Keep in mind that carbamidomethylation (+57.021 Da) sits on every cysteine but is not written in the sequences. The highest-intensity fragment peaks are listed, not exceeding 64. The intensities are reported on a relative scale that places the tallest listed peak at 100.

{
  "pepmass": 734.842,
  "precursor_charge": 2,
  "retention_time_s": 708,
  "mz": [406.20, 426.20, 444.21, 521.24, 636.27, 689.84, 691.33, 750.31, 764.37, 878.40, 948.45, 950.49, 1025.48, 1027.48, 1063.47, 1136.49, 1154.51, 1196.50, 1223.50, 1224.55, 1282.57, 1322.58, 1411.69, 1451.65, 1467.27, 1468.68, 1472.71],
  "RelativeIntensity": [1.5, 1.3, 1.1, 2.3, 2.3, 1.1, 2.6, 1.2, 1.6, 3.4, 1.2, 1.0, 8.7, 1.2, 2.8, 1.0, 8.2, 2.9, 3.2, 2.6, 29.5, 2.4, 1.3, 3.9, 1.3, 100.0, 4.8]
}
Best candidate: SVGAEFNKDDCVK - very strong, 99%
Formula: C61H97N17O23S
Monoisotopic mass: 1467.6664 Da
Intensity explained: 88%
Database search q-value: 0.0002
Protein: Complement component C9 (C9, P02748)
Position in protein: 395-407
Organism: Homo sapiens
Observed mass: 1467.669 Da
Cleavage: one end was not made by the enzyme
Fragment assignments: 426.20 is b5-H2O | 444.21 is b5 | 521.24 is y4 | 636.27 is y5 | 691.33 is y12++ | 764.37 is y6 | 878.40 is y7 | 948.45 is b9 | 1025.48 is y8 | 1063.47 is b10 | 1136.49 is y9-H2O | 1154.51 is y9 | 1223.50 is b11 | 1282.57 is y11 | 1322.58 is b12 | 1468.68 is parent

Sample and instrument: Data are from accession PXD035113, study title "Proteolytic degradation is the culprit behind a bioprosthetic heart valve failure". The sample comes from Homo sapiens. Cleavage enzyme: trypsin. Measured on maXis.